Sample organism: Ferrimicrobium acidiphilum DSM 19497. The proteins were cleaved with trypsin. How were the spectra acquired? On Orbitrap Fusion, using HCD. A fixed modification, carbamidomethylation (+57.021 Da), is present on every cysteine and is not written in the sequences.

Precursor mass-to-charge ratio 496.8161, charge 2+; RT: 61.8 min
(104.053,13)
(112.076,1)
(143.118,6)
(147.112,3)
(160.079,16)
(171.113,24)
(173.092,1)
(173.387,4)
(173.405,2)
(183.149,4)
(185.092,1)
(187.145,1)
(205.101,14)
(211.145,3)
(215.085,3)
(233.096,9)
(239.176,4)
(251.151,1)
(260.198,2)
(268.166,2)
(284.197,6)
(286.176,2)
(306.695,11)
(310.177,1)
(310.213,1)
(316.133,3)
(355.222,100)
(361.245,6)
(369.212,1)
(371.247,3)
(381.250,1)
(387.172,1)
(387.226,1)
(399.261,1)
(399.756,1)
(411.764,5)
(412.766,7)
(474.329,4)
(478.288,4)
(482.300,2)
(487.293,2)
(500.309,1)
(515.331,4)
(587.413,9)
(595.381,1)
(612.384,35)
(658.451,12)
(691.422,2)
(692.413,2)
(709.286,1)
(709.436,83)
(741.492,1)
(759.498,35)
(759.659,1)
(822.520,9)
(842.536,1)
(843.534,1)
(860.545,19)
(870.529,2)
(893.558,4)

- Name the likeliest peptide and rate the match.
  VALPPGLGLR 99%

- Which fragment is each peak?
  355.222 y7++, 709.436 y7, 612.384 y6, 171.113 b2, 306.695 y6++, 822.520 y8, 143.118 a2, 284.197 b3, 411.764 y8++, 893.558 y9, 515.331 y5, 183.149 int(LP-CO), 211.145 int(LP), 268.166 int(PGL), 692.413 y7-NH3, 381.250 b4
Further peaks fit a co-eluting peptide: MTTALLTLK, 2+, precursor 496.30. Ions: 147.112 y1, 233.096 b2, 260.198 y2, 361.245 y3, 474.329 y4, 587.413 y5, 658.451 y6, 759.498 y7, 860.545 y8